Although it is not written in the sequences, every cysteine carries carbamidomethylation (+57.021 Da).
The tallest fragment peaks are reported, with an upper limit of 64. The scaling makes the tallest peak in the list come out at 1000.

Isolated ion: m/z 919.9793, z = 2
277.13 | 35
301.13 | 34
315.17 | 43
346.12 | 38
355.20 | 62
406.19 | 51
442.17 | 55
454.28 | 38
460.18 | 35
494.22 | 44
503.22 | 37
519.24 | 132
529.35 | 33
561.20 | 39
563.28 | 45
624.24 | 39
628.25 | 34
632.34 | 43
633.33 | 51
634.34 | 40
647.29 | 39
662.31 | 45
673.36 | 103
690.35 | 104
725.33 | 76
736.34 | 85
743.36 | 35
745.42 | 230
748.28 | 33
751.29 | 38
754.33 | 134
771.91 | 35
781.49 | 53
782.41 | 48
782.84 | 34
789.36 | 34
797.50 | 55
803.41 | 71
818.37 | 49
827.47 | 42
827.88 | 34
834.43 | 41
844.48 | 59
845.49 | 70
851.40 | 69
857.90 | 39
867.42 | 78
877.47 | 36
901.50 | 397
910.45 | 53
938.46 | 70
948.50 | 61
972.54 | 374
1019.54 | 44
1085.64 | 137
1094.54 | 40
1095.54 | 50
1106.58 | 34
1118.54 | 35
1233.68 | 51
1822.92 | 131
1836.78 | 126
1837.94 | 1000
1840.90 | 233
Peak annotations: 519.24 (y4), 632.34 (y5), 745.42 (y6), 844.48 (y7), 901.50 (y8), 972.54 (y9), 1085.64 (y10), 406.19 (b3), 754.33 (b7), 867.42 (b8), 938.46 (b9), 1094.54 (b11), 827.47 (y7-NH3), 736.34 (b7-H2O), 1095.54 (b11 isotope)
Ranking: {"YLEGGSFIAGVLIQDTR": "high"}
Modified residues: none
Monoisotopic mass: 1837.9574 Da
Matched intensity: 35%
Cleavages seen: 8 of 16
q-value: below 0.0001
Source protein: Epiplakin 1 (EPPK1, A0A3Q1LMV9)
Species: Bos taurus
Measured neutral mass: 1837.944 Da
Order not fixed by the main ion series: Y1-E3, G4-F7, Q14-R17

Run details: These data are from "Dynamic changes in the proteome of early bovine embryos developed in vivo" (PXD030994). The sample is from Bos taurus. The sample: strain: Holstein (donor dams); material: pooled embryos; setting: developed in vivo; time: blastocyst. The proteins underwent trypsin digestion. Acquisition was done on timsTOF Pro.